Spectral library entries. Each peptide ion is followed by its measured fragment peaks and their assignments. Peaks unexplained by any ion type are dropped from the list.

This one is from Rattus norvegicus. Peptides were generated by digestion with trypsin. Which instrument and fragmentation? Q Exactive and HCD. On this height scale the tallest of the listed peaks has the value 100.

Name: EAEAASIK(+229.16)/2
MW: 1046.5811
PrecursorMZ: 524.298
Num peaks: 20
102.055 30 a_1
143.082 2 AA internal
173.092 27 a_2
183.076 34 b_2-H2O
201.087 60 b_2
230.170 28 whole tag
254.113 2 AEA-H2O internal
272.124 13 AEA internal
312.118 40 b_3-H2O
330.129 19 b_3
376.275 89 y_1
383.155 14 b_4-H2O
401.166 2 b_4
489.359 51 y_2
576.391 100 y_3
629.419 9 y_4-H2O
647.427 72 y_4
718.464 42 y_5
829.493 3 y_6-H2O
847.505 8 y_6
Estimated confidence: 0.99

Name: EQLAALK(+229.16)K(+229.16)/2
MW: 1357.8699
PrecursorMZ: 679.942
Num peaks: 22
102.055 6 a_1
230.170 100 whole tag
240.097 36 b_2-H2O
241.081 12 b_2-NH3
258.108 62 b_2
353.182 23 b_3-H2O
371.191 22 b_3
376.275 56 y_1
424.220 7 b_4-H2O
442.229 5 b_4
459.331 28 y_4²⁺
494.848 34 y_5²⁺
551.390 42 y_6²⁺
606.908 13 y_7-NH3²⁺
615.421 36 y_7²⁺
670.936 81 p-H2O²⁺
733.531 32 y_2
846.614 29 y_3
917.651 59 y_4
983.606 23 b_7
988.690 67 y_5
1101.772 30 y_6
Estimated confidence: 0.99

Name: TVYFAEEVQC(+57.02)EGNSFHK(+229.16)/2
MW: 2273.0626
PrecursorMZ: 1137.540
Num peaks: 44
101.071 5 imm. Q
110.071 11 imm. H
120.081 24 imm. F
136.076 100 imm. Y
173.128 77 a_2
191.118 9 FA-CO internal
201.087 20 AE internal
201.123 80 b_2
219.113 17 FA internal
230.170 73 whole tag
259.092 17 EE internal
283.144 45 YF-CO internal
311.139 42 YF internal
330.130 22 AEE internal
346.175 14 b_3-H2O
347.102 5 C(+57.02)EG internal
348.154 10 FAE internal
364.186 43 b_3
376.275 91 y_1
382.175 14 YFA internal
410.207 5 VYF internal
477.198 15 FAEE internal
511.218 10 YFAE internal
511.254 4 b_4
513.334 84 y_2
564.279 10 b_5-H2O
582.290 5 b_5
659.309 4 y_9-H2O²⁺
660.402 26 y_3
747.432 25 y_4
861.478 17 y_5
918.498 47 y_6
1029.522 4 y_7-H2O
1047.537 14 y_7
1048.535 14 y_7+i
1190.553 4 y_8-NH3
1207.569 30 y_8
1208.576 38 y_8+i
1318.613 32 y_9-NH3
1434.686 11 y_10
1435.699 19 y_10+i
1546.719 4 y_11-NH3
1563.737 6 y_11
1692.771 4 y_12
Estimated confidence: 0.99

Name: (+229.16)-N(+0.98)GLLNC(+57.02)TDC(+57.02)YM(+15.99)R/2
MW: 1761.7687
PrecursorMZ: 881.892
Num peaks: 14
136.076 4 imm. Y
158.092 6 y_1-NH3
175.119 28 y_1
230.171 41 whole tag
345.197 95 b_1
402.218 3 b_2
515.301 7 b_3
581.251 28 y_4-CH4SO
628.386 16 b_4
645.248 4 y_4
742.429 20 b_5
849.892 100 p-CH4SO²⁺
1118.531 16 b_8
1354.589 70 y_11-CH4SO
Estimated confidence: 0.99

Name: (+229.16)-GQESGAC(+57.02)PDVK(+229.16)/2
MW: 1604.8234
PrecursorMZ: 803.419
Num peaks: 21
230.170 98 whole tag
287.191 9 b_1
376.276 65 y_1
387.255 10 a_2
415.252 11 b_2
475.344 100 y_2
516.297 8 a_3
544.294 27 b_3
631.325 17 b_4
687.424 50 y_4
688.346 21 b_5
731.387 7 a_6
759.383 20 b_6
794.408 6 p-H2O²⁺
794.907 11 p-NH3²⁺
847.451 11 y_5
891.417 27 a_7
919.413 39 b_7
975.508 10 y_7
1062.546 7 y_8
1131.490 74 b_9
Estimated confidence: 0.99